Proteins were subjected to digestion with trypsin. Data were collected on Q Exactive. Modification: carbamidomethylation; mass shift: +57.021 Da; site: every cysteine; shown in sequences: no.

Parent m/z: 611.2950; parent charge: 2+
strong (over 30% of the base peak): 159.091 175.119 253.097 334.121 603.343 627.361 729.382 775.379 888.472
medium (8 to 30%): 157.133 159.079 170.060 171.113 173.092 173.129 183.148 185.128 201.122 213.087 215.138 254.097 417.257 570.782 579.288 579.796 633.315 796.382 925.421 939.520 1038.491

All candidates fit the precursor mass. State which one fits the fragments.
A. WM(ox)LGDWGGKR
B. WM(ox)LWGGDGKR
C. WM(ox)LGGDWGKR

Candidate A. The matched b and y ions number 6 for A, 4 for B and 4 for C.

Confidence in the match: confident
Peak assignments:
- 159.091: W immonium
- 171.113: int LG
- 175.119: y1
- 334.121: b2
- 417.257: y4
- 603.343: y5
- 775.379: y7
- 888.472: y8